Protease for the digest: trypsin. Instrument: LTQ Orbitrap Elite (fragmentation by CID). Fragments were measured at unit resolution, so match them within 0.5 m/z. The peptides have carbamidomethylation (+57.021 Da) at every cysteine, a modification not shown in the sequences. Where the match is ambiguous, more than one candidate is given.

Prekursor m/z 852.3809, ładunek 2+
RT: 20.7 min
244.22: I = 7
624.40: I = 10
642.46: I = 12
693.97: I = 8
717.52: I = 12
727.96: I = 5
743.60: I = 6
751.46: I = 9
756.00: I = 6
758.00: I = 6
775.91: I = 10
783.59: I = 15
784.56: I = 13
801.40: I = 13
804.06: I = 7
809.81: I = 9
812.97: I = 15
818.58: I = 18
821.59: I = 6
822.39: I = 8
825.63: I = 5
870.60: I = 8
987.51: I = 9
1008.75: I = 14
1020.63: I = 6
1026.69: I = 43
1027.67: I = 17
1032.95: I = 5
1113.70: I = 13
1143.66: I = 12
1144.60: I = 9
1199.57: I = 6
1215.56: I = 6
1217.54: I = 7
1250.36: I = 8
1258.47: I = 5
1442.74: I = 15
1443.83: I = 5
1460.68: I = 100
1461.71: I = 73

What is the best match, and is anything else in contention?
TTDGSESPPDTEKDPK 99%

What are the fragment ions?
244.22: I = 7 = y2
624.40: I = 10 = ?
642.46: I = 12 = ?
693.97: I = 8 = y13^2
717.52: I = 12 = y6
727.96: I = 5 = ?
743.60: I = 6 = ?
751.46: I = 9 = y14^2
756.00: I = 6 = ?
758.00: I = 6 = ?
775.91: I = 10 = ?
783.59: I = 15 = ?
784.56: I = 13 = ?
801.40: I = 13 = ?
804.06: I = 7 = ?
809.81: I = 9 = ?
812.97: I = 15 = ?
818.58: I = 18 = ?
821.59: I = 6 = ?
822.39: I = 8 = ?
825.63: I = 5 = ?
870.60: I = 8 = ?
987.51: I = 9 = b10
1008.75: I = 14 = ?
1020.63: I = 6 = ?
1026.69: I = 43 = y9
1027.67: I = 17 = y9 M+1
1032.95: I = 5 = ?
1113.70: I = 13 = y10
1143.66: I = 12 = ?
1144.60: I = 9 = ?
1199.57: I = 6 = b12-18
1215.56: I = 6 = ?
1217.54: I = 7 = b12
1250.36: I = 8 = ?
1258.47: I = 5 = ?
1442.74: I = 15 = b14-18
1443.83: I = 5 = ?
1460.68: I = 100 = b14
1461.71: I = 73 = b14 M+1